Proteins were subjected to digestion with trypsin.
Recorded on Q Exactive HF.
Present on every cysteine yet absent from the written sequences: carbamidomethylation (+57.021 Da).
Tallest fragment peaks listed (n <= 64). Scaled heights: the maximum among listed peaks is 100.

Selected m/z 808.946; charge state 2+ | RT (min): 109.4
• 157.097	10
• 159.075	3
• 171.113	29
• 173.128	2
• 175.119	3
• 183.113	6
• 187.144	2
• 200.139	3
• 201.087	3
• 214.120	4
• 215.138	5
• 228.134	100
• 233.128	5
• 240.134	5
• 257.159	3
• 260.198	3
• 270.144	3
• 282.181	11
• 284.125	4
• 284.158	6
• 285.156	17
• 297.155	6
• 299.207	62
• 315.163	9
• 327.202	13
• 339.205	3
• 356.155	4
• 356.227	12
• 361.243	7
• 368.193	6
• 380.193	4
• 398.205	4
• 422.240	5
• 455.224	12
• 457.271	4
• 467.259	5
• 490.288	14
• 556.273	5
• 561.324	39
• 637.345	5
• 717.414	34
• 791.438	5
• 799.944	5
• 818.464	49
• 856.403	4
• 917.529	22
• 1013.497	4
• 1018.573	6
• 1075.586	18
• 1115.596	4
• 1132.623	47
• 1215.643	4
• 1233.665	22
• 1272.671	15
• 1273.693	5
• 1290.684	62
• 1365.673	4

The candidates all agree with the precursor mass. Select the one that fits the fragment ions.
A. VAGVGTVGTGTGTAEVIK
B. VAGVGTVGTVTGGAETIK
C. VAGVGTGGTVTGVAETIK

Candidate C: VAGVGTGGTVTGVAETIK. Matches (b and y ions) = 9 for A, 10 for B and 15 for C.

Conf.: confident
Annotation: 157.10 = GV internal, 159.08 = GT internal, 171.11 = b2, 187.14 = TI-CO internal, 200.14 = a3, 201.09 = AE internal, 214.12 = GVG internal, 215.14 = TI internal, 228.13 = b3, 260.20 = y2, 285.16 = AGVG internal, 299.21 = a4, 315.16 = GVGT internal, 327.20 = b4, 361.24 = y3, 467.26 = b6-H2O, 490.29 = y4, 561.32 = y5, 637.35 = y14-NH3^2, 717.41 = y7, 799.94 = p-H2O^2, 818.46 = y8, 917.53 = y9, 1018.57 = y10, 1075.59 = y11, 1115.60 = y12-NH3, 1132.62 = y12, 1215.64 = y13-H2O, 1233.67 = y13, 1272.67 = y14-H2O, 1290.68 = y14